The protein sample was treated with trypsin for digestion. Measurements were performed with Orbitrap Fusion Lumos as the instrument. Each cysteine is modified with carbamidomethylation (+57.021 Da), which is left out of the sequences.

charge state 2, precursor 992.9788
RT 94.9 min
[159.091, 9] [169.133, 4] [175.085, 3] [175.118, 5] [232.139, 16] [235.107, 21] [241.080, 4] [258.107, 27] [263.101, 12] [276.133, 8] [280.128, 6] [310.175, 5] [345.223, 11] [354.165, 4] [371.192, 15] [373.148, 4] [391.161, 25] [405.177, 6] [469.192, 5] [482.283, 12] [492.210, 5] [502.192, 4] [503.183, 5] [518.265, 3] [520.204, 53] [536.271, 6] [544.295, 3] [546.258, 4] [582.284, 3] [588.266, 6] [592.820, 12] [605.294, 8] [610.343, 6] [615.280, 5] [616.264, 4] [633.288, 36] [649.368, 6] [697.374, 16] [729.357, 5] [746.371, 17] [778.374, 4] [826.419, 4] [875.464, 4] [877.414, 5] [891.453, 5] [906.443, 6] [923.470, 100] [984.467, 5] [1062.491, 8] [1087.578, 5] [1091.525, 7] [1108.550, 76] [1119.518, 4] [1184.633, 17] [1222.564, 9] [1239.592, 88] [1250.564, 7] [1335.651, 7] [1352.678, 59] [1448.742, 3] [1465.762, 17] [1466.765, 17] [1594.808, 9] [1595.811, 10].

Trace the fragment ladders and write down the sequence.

Precursor m/z = 992.9788, charge = 2+, neutral mass = 1983.943 Da.

y series, C-terminal residue first, counted from water plus a proton (19.018):
y1 175.118: +156.100 = R
y2 232.139: +57.021 = G
y3 345.223: +113.084 = L/I
y4 482.283: +137.060 = H
y5 610.343: +128.060 = Q
y6 697.374: +87.031 = S
y7 826.419: +129.045 = E
y8 923.470: +97.051 = P
y10 1108.550: +185.080 = a gap that fits A + N, or G + Q (order open)
y11 1239.592: +131.042 = M
y12 1352.678: +113.086 = L/I
y13 1465.762: +113.084 = L/I
y14 1594.808: +129.046 = E
Delta mass, final y ion to intact peptide (MH+): 390.14 = an open gap

b series, N-terminal end first, starting from the mass of a proton (1.007):
b2 263.101: +262.094 = a gap that fits D + F, or M + M (order open)
b3 391.161: +128.060 = Q
b4 520.204: +129.043 = E
b5 633.288: +113.084 = L/I
b6 746.371: +113.083 = L/I
b7 877.414: +131.043 = M
b9 1062.491: +185.077 = a gap that fits A + N, or G + Q (order open)

So far the sequence reads [gap 262.094]QELLM[gap 185.077]PESQHLGR, with masses in place of the unread parts. Any L could be I.

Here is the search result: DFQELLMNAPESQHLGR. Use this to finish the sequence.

262.094: DF, 262.095 by calculation
185.077: NA, 185.080 by calculation
Total: 1983.947 Da calculated, 1983.943 Da from the precursor.

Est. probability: 0.99
Fragment matches:
  175.118 y_1
  232.139 y_2
  345.223 y_3
  482.283 y_4
  610.343 y_5
  697.374 y_6
  826.419 y_7
  923.470 y_8
  1108.550 y_10
  1239.592 y_11
  1352.678 y_12
  1465.762 y_13
  1594.808 y_14
  263.101 b_2
  391.161 b_3
  520.204 b_4
  633.288 b_5
  746.371 b_6
  877.414 b_7
  1062.491 b_9
  906.443 y_8-NH3
  1091.525 y_10-NH3
  546.258 y_10-NH3 2+
  1222.564 y_11-NH3
  1335.651 y_12-NH3
  1448.742 y_13-NH3
  373.148 b_3-H2O
  502.192 b_4-H2O
  503.183 b_4-NH3
  615.280 b_5-H2O
  616.264 b_5-NH3
  235.107 a_2
  492.210 a_4
  605.294 a_5
  984.467 parent-NH3 2+
  258.107 int QE
  276.133 int FQ
  371.192 int QEL
  405.177 int FQE
  518.265 int FQEL
  1466.765 y_13 iso1
  1595.811 y_14 iso1
Probably mixed in: KPEDWDEEM(+15.99)DGEWEPPVIQNPEYK/3 at m/z 992.76, with y_2 310.175, y_4 536.271, y_6 778.374, y_7 891.453, y_9 1087.578, y_10 1184.633